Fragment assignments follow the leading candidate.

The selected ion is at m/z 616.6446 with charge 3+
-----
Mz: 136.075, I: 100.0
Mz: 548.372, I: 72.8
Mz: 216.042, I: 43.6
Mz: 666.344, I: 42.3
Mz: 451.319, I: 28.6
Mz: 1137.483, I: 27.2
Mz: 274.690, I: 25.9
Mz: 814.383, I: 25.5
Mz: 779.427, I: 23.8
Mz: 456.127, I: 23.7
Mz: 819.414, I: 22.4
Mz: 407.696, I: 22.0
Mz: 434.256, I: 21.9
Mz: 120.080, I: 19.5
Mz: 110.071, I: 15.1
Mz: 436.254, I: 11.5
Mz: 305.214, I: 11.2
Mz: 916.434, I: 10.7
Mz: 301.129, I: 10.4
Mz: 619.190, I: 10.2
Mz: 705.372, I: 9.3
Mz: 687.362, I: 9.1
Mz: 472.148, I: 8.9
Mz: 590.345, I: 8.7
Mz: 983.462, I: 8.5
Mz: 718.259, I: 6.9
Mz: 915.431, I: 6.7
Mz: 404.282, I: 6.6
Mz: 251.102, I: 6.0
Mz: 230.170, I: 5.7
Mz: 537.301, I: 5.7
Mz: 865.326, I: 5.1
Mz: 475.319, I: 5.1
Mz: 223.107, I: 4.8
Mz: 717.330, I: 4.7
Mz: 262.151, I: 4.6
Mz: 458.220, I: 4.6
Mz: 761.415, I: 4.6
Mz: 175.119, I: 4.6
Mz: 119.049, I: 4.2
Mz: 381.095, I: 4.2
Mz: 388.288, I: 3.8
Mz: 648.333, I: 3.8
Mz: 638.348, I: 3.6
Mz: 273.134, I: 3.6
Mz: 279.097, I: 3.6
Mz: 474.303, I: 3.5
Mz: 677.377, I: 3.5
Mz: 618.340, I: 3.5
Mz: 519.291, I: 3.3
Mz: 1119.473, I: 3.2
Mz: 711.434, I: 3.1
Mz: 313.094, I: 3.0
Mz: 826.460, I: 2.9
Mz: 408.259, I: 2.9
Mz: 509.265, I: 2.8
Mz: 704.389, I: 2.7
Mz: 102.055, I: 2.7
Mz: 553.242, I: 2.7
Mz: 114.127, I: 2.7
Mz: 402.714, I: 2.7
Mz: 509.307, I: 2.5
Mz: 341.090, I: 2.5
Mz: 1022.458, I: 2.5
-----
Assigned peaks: 451.319 (y1 +K(tmtpro)) | 548.372 (y2 +P) | 274.690 (y2^2) | 711.434 (y3 +Y) | 826.460 (y4 +D) | 436.254 (b1 +(tmtpro)-M) | 537.301 (b2 +T) | 666.344 (b3 +E) | 779.427 (b4 +L) | 1022.458 (b5 +Y(ph)) | 1137.483 (b6 +D) | 519.291 (b2-H2O) | 648.333 (b3-H2O) | 761.415 (b4-H2O) | 1119.473 (b6-H2O) | 408.259 (a1) | 509.307 (a2) | 638.348 (a3) | 251.102 (DY-CO internal) | 279.097 (DY internal) | 472.148 (LY(ph)D internal) | 102.055 (imm(E)) | 136.075 (imm(Y)) | 216.042 (imm(Y(ph))) | 305.214 (tag ion)
Call: (tmtpro)-MTELY(ph)DYPK(tmtpro)
P(correct): 0.99
PTMs: a TMTpro tag on the N-terminus, phosphorylation on Y5 and a TMTpro tag on K9
Formula: C69[13C]14H129N12[15N]4O26PS
Theoretical neutral mass: 1846.9073 Da
Intensity explained: 58%
Cleavages seen: 8 of 8
Source protein: Prolyl endopeptidase (PREP, P48147)
Residues: 67-75
Organism: Homo sapiens
Neutral mass: 1846.912 Da
Stretches of unproven order: none

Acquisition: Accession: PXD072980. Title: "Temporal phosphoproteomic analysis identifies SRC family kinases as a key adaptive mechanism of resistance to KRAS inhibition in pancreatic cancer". In terms of species, the sample is from Homo sapiens. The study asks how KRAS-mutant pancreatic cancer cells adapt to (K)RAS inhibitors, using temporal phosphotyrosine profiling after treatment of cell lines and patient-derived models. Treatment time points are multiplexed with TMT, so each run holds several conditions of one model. Conditions of this sample: material: pancreatic cancer cells. The peptides result from digestion with trypsin. Data were collected with HCD fragmentation on Orbitrap Exploris 480.